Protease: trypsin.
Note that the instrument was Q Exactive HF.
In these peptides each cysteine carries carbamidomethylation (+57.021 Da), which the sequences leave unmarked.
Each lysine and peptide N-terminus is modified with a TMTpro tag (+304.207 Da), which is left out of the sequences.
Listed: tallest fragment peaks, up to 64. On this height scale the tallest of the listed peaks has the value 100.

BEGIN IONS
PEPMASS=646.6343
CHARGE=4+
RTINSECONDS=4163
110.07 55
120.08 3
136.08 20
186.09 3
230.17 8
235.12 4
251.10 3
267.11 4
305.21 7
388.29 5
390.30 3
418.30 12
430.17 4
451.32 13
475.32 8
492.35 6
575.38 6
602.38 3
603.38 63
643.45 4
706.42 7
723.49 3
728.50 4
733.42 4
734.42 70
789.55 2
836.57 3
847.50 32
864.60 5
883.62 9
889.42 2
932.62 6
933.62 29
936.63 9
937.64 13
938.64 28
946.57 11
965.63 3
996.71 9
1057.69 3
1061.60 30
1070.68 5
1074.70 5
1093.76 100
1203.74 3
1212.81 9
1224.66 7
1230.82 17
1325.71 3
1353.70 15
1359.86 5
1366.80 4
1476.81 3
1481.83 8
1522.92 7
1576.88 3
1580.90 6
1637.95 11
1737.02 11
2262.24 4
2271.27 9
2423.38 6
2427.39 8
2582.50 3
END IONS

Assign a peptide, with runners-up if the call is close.
LGQMIVDYEHPLKK [almost certain]

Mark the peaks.
451.32 y(1)+ +K | 883.62 y(2)+ +K | 996.71 y(3)+ +L | 1093.76 y(4)+ +P | 1230.82 y(5)+ +H | 1359.86 y(6)+ +E | 1522.92 y(7)+ +Y | 1637.95 y(8)+ +D | 1737.02 y(9)+ +V | 418.30 b(1)+ +L | 475.32 b(2)+ +G | 603.38 b(3)+ +Q | 734.42 b(4)+ +M | 847.50 b(5)+ +I | 946.57 b(6)+ +V | 1061.60 b(7)+ +D | 1224.66 b(8)+ +Y | 1353.70 b(9)+ +E | 390.30 a(1)+ | 575.38 a(3)+ | 706.42 a(4)+ | 1325.71 a(9)+ | 186.09 internal GQ | 235.12 internal HP | 267.11 internal EH | 430.17 internal YEH | 643.45 internal PLK | 110.07 imm(H) | 136.08 imm(Y) | 305.21 intact tag

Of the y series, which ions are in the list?
y1, y2, y3, y4, y5, y6, y7, y8 and y9.